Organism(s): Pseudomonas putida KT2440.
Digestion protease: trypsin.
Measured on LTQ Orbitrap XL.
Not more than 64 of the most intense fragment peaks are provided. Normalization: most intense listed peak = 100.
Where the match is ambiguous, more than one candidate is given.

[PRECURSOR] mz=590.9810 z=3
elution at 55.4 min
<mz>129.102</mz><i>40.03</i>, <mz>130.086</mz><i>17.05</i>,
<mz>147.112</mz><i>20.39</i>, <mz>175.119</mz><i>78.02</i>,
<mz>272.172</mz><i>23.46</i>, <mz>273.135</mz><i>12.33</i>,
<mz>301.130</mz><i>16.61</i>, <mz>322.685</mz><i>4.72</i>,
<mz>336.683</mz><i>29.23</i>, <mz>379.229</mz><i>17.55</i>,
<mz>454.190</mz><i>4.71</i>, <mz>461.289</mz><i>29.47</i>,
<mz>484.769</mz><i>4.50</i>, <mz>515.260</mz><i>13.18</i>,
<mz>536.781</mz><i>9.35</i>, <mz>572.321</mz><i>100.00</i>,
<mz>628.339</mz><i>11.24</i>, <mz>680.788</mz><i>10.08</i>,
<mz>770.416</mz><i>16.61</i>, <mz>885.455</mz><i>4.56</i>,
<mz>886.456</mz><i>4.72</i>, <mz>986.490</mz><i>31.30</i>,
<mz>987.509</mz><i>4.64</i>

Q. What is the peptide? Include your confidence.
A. HKTPAHITDAALGGEPR, high, 99%

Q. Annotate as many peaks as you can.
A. 175.119 y1 | 272.172 y2 | 336.683 b6++ | 515.260 y5 | 536.781 b10++ | 628.339 y6 | 770.416 y8 | 986.490 y10

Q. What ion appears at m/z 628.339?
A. Peak m/z 628.339 -> y6: the last 6 residues (LGGEPR), charge 1+.

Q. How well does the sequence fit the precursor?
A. Against the calculated m/z of 590.9797, the error is +2.2 ppm.

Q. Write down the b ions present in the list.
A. b6 and b10.